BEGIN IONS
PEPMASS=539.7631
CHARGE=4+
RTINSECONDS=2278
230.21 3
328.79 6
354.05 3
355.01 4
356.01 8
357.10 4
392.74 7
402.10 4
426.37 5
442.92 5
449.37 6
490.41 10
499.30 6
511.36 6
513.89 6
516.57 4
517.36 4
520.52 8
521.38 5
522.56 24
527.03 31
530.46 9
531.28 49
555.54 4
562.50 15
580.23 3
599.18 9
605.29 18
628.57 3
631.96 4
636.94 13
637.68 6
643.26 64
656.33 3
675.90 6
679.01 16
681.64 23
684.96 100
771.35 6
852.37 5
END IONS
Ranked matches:
  NDNQSESRDLLLDTEAHAK | 0.99
Elemental formula: C87H142N28O36 | Calculated monoisotopic mass: 2155.0142 Da | Error: +4.2 ppm | Matched intensity: 47% | Bonds covered: 9 of 18 | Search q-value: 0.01 | Residues the ladder does not order: S5-L10, T14-E15, A16-K19
Fragment annotation:
| m/z | ion |
|---|---|
| 230.21 | b2 |
| 328.79 | y6 2+ |
| 426.37 | y4 |
| 442.92 | y8 2+ |
| 490.41 | y13 3+ or y9-H2O 2+ |
| 499.30 | y9 2+ |
| 531.28 | a5 |
| 562.50 | y15 3+ |
| 580.23 | b10 2+ |
| 599.18 | y16-H2O 3+ |
| 605.29 | y16 3+ |
| 636.94 | b11 2+ |
| 643.26 | y17 3+ |
| 656.33 | y6 |
| 681.64 | y18 3+ |
| 771.35 | y7 |

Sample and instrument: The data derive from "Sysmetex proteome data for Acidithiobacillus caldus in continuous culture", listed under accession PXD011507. The origin of the sample is Acidithiobacillus caldus. Sample details: strain: DSM 8584; genome: GCF_000175575.2; setting: axenic continuous culture, 38 °C; medium: Mackintosh basal salt medium with 5 mM potassium tetrathionate, pH 2.0. Digestion enzyme: trypsin. Instrument and fragmentation method: LTQ Orbitrap Elite, CID. Expect fragment mass errors of up to 0.5 m/z.